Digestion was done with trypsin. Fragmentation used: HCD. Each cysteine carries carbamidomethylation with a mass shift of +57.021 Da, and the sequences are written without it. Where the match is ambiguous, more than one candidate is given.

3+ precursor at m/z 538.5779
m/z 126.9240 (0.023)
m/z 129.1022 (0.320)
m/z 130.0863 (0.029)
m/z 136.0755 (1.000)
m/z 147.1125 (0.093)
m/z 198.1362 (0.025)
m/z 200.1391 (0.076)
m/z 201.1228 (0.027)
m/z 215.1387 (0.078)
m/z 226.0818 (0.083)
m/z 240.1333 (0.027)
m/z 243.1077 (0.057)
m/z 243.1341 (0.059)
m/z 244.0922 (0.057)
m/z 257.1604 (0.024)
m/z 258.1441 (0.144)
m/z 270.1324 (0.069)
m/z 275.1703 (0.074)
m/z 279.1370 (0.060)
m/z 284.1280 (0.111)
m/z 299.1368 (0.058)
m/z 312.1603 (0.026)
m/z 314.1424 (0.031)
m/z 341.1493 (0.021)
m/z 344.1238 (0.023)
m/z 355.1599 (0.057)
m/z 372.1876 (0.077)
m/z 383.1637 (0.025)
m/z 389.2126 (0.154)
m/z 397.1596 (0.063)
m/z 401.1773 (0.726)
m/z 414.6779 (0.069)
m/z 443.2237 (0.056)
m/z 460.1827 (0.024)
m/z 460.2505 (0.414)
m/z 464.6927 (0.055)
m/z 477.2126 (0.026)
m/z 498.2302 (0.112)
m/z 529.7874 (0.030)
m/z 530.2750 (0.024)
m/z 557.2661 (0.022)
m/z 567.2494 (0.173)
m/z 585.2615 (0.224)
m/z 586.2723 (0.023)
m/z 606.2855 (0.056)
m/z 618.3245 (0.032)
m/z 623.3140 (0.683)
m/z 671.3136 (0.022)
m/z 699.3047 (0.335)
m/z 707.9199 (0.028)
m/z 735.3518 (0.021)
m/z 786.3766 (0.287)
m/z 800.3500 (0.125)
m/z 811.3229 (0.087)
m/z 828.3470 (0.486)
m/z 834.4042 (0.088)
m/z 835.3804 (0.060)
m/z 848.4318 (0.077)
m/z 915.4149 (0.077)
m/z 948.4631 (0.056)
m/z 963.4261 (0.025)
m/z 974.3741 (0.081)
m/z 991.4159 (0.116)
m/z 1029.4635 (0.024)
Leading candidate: REDPSNEYYANQK, 0.99
Calculated mass: 1612.7118 Da
Precursor mass error: +0.1 ppm
Share of listed intensity explained: 85%
Cleavages seen: 10 of 12
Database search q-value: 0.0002
Precursor neutral mass: 1612.712 Da
Order not fixed by the main ion series: R1-D3
Marked peaks: 129.1022 y1-H2O; 130.0863 y1-NH3; 136.0755 immonium Y; 147.1125 y1; 226.0818 int. NE-H2O; 243.1077 int. NQ; 244.0922 int. NE; 257.1604 y2-H2O; 258.1441 y2-NH3; 275.1703 y2; 284.1280 b5-H2O++; 299.1368 int. PSN; 312.1603 y5++; 341.1493 b6-H2O++; 372.1876 y3-NH3; 383.1637 b3-H2O; 389.2126 y3; 401.1773 b3; 414.6779 b7++; 443.2237 y4-NH3; 460.2505 y4; 498.2302 b4; 557.2661 a5; 567.2494 b5-H2O; 585.2615 b5; 606.2855 y5-NH3; 623.3140 y5; 671.3136 a6; 699.3047 b6; 786.3766 y6; 800.3500 a7; 811.3229 b7-NH3; 828.3470 b7; 915.4149 y7; 974.3741 b8-NH3; 991.4159 b8; 1029.4635 y8